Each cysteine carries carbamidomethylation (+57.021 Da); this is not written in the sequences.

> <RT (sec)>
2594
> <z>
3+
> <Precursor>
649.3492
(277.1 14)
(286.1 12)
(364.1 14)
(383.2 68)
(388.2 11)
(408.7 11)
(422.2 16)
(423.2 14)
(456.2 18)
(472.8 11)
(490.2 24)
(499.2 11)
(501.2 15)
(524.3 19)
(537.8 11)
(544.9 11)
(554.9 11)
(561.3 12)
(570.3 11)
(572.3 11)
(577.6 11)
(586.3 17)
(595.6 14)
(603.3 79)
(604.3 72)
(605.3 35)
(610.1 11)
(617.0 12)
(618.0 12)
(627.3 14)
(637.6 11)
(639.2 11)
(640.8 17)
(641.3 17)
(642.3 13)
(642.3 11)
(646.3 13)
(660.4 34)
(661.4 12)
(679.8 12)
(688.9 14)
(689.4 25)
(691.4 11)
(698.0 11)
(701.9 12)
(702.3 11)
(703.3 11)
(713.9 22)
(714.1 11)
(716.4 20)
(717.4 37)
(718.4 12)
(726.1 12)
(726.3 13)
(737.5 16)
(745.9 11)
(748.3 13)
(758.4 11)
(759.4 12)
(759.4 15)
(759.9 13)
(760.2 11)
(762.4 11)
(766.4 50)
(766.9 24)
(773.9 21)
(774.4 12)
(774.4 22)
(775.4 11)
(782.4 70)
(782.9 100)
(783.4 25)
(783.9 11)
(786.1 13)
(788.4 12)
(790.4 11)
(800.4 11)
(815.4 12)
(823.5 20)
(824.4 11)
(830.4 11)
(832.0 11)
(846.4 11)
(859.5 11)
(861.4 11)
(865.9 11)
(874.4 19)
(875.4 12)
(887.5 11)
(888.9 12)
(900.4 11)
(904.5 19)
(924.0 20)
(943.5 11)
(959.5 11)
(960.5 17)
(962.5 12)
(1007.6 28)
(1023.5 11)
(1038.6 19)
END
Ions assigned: y3 (286.1), y4 (383.2), y8 (874.4), b5 (490.2), b7 (717.4), b8 (774.4), b10 (959.5), b12++ (572.3), b13++ (640.8), b15++ (782.9), b6-H2O (586.3), b14++ or a7 (689.4), b7 M+1 (718.4), b8 M+1 (775.4), y8 M+1 (875.4)
Matches:
1) HPLAANIGANLAHPWPPVA | 98%
PTMs: none
Formula: C91H136N26O22
Theoretical neutral mass: 1945.0323 Da
Precursor error: -3.3 ppm
Explained intensity: 22%
Bond coverage: 9 of 18
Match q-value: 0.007
Measured neutral mass: 1945.026 Da
Termini: one end was not made by the enzyme
Residues the ladder does not order: H1-A5, N6-I7, A9-N10, P14-W15, P17-A19

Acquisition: Sample origin: Euglena gracilis. Sample details: strain: NIES-48; material: cells; treatment: anaerobic (sealed, dark, no shaking, 2 days); medium: nitrogen-free modified Cramer-Myers medium pH 3.5; extract: K-epsilon-GG ubiquitin remnant peptide enrichment; method: timsTOF HT, 60 min gradient, DDA. Digestion of the proteins employed trypsin. MS2 resolution: low (0.5 m/z tolerance).